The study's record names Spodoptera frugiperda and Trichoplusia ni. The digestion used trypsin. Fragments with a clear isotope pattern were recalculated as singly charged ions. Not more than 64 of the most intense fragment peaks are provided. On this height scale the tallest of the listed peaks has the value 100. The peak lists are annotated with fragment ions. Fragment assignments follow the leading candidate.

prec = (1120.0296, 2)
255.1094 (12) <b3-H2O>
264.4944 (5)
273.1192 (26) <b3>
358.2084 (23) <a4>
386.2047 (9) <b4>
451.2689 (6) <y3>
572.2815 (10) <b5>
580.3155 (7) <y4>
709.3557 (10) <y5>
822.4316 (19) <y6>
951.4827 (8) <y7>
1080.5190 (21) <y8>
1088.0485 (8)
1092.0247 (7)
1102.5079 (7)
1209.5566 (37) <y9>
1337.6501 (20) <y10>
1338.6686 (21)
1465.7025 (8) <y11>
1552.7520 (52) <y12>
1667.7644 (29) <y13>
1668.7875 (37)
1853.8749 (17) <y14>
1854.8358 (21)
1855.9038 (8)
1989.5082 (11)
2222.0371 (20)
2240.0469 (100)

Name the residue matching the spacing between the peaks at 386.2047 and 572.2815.
Observed 186.0768, residue mass 186.0793, matched to tryptophan (W).

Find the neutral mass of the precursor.
2238.045 Da, where the mass equals 2 times (m/z − 1.00728).

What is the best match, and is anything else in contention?
GTNLWDSQKEEEIEEYLR (very strong)

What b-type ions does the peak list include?
b3, b4 and b5.

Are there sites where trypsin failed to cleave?
Uncut after K9; total 1.

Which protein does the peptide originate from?
Transcription elongation factor SPT5 (LOC118273716, A0A2H1V6P2, Spodoptera frugiperda), residues 180 to 197; it is shared, with other genes numbering 1.

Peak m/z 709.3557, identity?
The signal at m/z 709.3557 is annotated y5: the last 5 residues (EEYLR), charge 1+.